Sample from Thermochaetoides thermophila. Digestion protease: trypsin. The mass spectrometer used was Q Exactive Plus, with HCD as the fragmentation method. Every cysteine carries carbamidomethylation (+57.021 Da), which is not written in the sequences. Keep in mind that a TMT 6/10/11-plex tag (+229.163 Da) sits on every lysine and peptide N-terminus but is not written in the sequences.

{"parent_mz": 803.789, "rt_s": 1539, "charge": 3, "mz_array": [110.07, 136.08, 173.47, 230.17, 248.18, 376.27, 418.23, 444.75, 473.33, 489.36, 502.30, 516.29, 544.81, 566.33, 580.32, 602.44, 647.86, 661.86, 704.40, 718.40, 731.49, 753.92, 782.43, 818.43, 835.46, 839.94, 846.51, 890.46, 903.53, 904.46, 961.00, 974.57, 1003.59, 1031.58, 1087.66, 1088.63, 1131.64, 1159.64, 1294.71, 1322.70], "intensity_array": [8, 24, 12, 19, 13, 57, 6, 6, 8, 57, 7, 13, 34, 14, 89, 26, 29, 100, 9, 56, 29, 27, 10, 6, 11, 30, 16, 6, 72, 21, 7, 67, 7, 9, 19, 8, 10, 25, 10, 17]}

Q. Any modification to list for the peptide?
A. The answer is no.

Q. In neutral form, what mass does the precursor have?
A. The expression (m/z − 1.00728) × 3 evaluates to 2408.345 Da.

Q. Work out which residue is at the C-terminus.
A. Lysine (K).

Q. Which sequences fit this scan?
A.
* RGQYTPVGAYLAGDEIIK (confidence 0.99)

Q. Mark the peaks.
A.
* 136.08 = immonium Y
* 230.17 = tag ion
* 376.27 = y1
* 418.23 = b5++
* 489.36 = y2
* 516.29 = b7++
* 544.81 = b8++
* 580.32 = b9++
* 602.44 = y3
* 661.86 = b10++
* 718.40 = b11++
* 731.49 = y4
* 753.92 = b12++
* 782.43 = b13++
* 818.43 = b5-NH3
* 835.46 = b5
* 839.94 = b14++
* 846.51 = y5
* 903.53 = y6
* 904.46 = b15++
* 961.00 = b16++
* 974.57 = y7
* 1003.59 = a7
* 1031.58 = b7
* 1087.66 = y8
* 1131.64 = a9
* 1159.64 = b9
* 1294.71 = a10
* 1322.70 = b10

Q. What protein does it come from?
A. Pyruvate carboxylase (CTHT_0073000, G0SHQ5, Chaetomium thermophilum), residues 90 to 107.

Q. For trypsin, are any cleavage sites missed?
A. Cleavage was missed after R1, for a total of 1.

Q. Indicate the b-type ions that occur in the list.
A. b5, b7, b8, b9, b10, b11, b12, b13, b14, b15 and b16.

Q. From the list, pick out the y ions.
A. y1, y2, y3, y4, y5, y6, y7 and y8.